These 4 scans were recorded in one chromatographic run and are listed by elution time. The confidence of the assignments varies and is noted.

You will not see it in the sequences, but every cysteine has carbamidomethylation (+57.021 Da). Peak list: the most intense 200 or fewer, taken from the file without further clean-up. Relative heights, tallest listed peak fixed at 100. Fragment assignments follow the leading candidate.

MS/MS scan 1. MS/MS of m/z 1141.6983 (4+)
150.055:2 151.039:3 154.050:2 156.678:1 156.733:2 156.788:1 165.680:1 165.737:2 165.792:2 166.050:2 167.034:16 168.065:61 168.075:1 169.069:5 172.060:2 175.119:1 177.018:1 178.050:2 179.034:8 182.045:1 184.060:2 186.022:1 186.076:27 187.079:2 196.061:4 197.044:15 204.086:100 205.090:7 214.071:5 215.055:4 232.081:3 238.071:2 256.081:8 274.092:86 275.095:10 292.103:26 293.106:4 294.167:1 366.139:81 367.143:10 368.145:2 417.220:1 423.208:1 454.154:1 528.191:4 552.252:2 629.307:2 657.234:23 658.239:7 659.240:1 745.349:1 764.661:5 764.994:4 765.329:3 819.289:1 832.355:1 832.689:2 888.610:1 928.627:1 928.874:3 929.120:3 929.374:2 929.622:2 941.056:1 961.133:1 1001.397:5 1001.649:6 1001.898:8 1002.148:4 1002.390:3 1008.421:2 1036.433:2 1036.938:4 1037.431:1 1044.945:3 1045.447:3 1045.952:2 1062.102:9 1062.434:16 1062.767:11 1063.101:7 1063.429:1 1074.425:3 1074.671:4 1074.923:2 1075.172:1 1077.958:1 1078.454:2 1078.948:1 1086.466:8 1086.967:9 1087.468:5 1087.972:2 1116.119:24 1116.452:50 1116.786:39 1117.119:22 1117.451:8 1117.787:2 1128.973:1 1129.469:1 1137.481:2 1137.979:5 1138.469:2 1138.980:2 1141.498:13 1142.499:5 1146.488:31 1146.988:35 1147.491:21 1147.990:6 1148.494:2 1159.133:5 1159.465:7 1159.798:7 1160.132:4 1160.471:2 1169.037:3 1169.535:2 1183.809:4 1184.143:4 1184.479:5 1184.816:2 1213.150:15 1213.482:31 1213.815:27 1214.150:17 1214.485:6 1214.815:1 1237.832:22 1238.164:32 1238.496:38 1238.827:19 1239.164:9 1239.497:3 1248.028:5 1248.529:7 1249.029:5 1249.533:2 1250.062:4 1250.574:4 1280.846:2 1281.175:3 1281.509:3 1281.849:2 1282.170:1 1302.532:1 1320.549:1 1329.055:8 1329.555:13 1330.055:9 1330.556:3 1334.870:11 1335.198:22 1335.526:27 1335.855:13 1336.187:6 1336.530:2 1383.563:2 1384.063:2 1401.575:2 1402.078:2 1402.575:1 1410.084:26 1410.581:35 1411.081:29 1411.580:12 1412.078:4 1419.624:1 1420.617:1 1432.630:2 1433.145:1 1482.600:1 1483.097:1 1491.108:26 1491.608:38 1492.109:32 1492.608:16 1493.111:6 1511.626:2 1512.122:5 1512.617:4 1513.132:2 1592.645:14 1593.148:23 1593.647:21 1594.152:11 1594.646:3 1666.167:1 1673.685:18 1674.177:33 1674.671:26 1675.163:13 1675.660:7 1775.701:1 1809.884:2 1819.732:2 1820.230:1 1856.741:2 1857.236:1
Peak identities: nothing assigned
First choice: not identified
Neutral mass: 4562.764 Da

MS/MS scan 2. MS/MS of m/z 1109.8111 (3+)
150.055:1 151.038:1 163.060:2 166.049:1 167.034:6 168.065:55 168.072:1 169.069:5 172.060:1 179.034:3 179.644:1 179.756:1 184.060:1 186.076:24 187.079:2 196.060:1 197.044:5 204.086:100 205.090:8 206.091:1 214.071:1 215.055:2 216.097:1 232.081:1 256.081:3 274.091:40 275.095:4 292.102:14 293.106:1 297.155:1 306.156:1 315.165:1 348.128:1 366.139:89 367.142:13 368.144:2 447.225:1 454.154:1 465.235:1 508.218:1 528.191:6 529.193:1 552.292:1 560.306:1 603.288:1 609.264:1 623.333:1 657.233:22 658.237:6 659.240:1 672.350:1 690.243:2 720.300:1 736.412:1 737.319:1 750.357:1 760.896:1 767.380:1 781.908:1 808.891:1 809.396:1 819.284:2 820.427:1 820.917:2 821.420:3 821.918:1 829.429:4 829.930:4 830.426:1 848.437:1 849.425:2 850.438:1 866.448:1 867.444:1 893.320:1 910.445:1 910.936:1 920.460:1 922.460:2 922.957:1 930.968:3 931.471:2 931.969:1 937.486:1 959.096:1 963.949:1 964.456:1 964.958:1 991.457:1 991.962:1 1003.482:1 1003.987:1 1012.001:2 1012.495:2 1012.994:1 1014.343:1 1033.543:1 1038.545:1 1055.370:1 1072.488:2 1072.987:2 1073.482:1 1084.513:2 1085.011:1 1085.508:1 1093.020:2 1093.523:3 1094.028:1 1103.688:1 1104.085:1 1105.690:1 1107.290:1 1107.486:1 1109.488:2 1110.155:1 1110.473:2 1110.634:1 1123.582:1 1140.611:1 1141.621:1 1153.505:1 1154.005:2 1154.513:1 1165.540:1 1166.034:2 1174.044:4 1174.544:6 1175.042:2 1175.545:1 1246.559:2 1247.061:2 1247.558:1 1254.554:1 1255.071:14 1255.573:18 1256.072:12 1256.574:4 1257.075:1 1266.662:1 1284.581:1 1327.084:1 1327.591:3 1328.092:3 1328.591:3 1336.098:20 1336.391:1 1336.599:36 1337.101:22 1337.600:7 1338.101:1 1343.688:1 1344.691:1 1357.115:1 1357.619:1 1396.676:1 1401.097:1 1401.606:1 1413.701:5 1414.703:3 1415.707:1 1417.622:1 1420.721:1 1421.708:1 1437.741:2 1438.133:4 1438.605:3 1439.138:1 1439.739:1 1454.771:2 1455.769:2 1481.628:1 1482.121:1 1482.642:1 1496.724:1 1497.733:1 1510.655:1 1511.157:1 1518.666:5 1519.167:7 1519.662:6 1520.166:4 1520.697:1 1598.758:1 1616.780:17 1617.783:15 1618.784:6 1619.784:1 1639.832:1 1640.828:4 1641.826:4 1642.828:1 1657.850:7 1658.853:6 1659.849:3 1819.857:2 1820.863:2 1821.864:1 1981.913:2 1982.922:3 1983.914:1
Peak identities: nothing assigned
First choice: unassigned
Neutral mass: 3326.411 Da

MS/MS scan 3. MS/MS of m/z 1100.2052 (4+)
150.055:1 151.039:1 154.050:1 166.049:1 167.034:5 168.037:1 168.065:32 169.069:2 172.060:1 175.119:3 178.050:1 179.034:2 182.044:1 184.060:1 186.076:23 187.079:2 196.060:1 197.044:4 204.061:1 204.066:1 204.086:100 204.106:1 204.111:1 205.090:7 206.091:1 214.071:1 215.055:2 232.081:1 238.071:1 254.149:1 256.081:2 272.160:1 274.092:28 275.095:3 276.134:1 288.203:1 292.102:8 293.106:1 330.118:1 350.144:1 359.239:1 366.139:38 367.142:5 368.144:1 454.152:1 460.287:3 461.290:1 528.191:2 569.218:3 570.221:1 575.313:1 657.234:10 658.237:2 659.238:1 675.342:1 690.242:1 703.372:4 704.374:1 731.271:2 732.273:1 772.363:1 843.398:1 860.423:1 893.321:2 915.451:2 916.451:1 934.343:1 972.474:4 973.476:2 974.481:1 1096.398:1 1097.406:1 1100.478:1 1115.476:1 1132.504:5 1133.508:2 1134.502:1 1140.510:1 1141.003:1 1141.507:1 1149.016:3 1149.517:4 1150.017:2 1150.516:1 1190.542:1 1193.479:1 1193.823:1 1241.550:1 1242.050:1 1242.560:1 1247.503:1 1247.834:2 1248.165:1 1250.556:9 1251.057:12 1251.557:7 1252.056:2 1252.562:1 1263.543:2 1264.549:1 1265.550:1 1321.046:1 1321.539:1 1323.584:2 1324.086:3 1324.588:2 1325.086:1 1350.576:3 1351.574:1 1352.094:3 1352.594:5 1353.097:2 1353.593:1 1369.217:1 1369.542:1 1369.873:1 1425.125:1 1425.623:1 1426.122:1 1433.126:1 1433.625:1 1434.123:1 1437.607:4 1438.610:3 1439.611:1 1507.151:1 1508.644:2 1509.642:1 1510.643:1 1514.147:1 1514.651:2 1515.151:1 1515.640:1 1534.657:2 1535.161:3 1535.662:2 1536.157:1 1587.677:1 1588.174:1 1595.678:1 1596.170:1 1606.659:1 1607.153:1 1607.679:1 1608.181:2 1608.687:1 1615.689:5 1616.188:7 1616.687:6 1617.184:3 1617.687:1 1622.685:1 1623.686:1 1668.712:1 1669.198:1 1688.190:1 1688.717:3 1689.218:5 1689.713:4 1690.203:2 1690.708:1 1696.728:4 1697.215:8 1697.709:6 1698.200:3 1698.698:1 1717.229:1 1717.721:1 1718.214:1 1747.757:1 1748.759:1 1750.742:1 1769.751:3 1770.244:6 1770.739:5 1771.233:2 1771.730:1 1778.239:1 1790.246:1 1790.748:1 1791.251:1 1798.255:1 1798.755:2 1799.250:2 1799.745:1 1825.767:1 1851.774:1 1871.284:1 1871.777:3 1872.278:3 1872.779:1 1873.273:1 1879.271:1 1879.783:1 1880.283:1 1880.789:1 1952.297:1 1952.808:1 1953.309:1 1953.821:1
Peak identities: nothing assigned
First choice: unidentified
Neutral mass: 4396.792 Da

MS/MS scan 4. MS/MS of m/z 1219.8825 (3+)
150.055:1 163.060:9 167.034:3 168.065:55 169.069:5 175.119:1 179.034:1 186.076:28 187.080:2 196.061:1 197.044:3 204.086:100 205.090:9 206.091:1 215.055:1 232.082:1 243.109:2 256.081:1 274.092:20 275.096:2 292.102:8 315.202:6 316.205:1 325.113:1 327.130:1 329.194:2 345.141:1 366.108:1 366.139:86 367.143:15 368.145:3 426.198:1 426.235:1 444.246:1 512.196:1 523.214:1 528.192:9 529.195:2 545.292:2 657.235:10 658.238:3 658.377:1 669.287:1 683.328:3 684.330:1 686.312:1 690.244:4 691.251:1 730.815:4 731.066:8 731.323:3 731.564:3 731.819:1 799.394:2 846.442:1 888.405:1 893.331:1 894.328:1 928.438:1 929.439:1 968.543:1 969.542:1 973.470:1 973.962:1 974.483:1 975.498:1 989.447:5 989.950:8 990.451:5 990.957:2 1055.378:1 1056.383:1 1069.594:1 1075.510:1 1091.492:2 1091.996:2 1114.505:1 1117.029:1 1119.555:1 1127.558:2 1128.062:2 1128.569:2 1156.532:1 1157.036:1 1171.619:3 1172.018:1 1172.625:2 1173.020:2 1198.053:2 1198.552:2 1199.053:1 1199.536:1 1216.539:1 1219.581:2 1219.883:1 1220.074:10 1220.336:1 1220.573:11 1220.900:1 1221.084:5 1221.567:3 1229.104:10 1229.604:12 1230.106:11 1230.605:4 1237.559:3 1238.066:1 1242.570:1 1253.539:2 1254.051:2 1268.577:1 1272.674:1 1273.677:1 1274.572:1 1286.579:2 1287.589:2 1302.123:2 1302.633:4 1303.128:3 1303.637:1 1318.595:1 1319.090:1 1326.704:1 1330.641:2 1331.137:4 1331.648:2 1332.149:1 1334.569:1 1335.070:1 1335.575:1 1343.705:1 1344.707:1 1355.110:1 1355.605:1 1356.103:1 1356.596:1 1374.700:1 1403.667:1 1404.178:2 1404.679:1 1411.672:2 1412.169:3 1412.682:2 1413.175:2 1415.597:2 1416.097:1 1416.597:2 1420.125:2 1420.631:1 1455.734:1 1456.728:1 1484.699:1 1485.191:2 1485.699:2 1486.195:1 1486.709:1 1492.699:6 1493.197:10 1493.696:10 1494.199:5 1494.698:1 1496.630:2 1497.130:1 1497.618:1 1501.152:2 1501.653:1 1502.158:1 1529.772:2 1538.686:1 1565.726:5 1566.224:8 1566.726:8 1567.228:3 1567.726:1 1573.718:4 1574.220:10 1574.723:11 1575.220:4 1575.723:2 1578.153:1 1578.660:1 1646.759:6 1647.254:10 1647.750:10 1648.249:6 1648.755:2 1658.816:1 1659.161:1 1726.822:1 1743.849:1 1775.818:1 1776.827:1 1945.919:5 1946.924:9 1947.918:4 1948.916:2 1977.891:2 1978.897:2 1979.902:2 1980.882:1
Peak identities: HexNAc-2H2O at 168.065; HexNAc-2H2O isotope at 169.069; HexNAc-H2O at 186.076; HexNAc-H2O isotope at 187.080; HexNAc at 204.086; HexNAc isotope at 205.090; HexNAc 2nd isotope at 206.091; int. NQ at 243.109; y3 at 315.202; y3 isotope at 316.205; b4-H2O at 327.130; HexHexNAc at 366.139; HexHexNAc isotope at 367.143; HexHexNAc 2nd isotope at 368.145; y4-H2O at 426.235; y4 at 444.246; Hex2HexNAc at 528.192; Hex2HexNAc isotope at 529.195; y5 at 545.292; y6 at 658.377; b8 at 799.394; b9 at 928.438; b9 isotope at 929.439; y9 at 968.543; y9 isotope at 969.542; b11 at 1114.505; Y0²⁺ at 1127.558; Y0²⁺ isotope at 1128.062; Y0²⁺ 2nd isotope at 1128.569; precursor³⁺ at 1219.883; Y1²⁺ at 1229.104; Y1²⁺ isotope at 1229.604; Y1²⁺ 2nd isotope at 1230.106; Y1²⁺ 3rd isotope at 1230.605; b13-H2O at 1268.577; b13 at 1286.579; b13 isotope at 1287.589; Y1+Fuc²⁺ at 1302.123; Y1+Fuc²⁺ isotope at 1302.633; Y1+Fuc²⁺ 2nd isotope at 1303.128; Y1+Fuc²⁺ 3rd isotope at 1303.637; Y2²⁺ at 1330.641; Y2²⁺ isotope at 1331.137; Y2²⁺ 2nd isotope at 1331.648; Y2²⁺ 3rd isotope at 1332.149; Y3²⁺ at 1411.672; Y3²⁺ isotope at 1412.169; Y3²⁺ 2nd isotope at 1412.682; Y3²⁺ 3rd isotope at 1413.175; y14 at 1455.734; y14 isotope at 1456.728; Y4²⁺ at 1492.699; Y4²⁺ isotope at 1493.197; Y4²⁺ 2nd isotope at 1493.696; Y4²⁺ 3rd isotope at 1494.199; Y5²⁺ at 1573.718; Y5²⁺ isotope at 1574.220; Y5²⁺ 2nd isotope at 1574.723; Y5²⁺ 3rd isotope at 1575.220
First choice: ADGTVNQIEGEATPVNLTEPAK, glycosylated (about 1404 Da of glycan, composition uncertain) (90%)
Neutral mass: 3656.626 Da

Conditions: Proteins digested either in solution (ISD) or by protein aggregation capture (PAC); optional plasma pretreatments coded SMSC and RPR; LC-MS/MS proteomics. Sample details: material: plasma. Proteolysis: trypsin. Fragmentation | HCD.